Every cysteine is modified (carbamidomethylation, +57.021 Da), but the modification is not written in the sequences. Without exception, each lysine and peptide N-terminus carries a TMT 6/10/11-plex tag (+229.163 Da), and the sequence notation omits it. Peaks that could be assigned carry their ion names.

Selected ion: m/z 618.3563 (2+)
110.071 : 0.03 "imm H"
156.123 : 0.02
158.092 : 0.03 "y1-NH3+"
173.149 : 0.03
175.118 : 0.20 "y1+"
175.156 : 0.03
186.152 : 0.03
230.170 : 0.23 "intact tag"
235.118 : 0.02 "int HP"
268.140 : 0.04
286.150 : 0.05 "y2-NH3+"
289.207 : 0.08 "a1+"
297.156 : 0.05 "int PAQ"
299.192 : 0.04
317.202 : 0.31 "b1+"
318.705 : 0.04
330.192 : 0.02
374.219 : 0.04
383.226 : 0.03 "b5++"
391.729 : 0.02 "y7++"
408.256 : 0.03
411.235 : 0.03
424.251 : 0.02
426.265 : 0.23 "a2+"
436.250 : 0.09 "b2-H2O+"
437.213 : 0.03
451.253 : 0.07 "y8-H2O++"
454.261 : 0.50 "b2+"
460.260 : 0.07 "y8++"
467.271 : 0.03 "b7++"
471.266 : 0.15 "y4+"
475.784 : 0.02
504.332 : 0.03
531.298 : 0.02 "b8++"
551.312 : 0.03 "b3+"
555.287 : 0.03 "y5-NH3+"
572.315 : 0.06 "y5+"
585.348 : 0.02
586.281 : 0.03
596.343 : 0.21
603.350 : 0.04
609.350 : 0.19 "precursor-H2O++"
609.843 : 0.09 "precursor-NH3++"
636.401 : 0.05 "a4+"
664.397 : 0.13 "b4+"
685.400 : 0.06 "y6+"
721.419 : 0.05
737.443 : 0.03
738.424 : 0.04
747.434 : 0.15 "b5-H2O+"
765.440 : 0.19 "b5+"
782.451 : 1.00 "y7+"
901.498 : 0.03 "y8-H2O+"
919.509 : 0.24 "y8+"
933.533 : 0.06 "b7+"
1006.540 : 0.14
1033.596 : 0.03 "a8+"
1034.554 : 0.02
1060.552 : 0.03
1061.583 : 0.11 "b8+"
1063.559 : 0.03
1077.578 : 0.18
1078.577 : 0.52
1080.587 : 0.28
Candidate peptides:
1) SHPLTPAQR (secure, 99%)
PTMs: only the fixed ones | Formula: C51[13C]4H91N16[15N]O15 | Calculated monoisotopic mass: 1234.6985 Da | Precursor error: -0.4 ppm | Bond coverage: 7 of 8 | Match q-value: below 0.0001 | Protein match: glucuronosyltransferase (UGT3A2, A0ABI7Y1P7) | Position in protein: 955-963 | Protein's organism: Felis catus | Order not fixed by the main ion series: P6-A7

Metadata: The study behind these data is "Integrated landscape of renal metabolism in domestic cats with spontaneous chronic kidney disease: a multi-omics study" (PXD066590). Sample origin: Felis catus. Sample details: material: kidney cortex. Protease used: trypsin. The spectra were recorded on Orbitrap Fusion Lumos.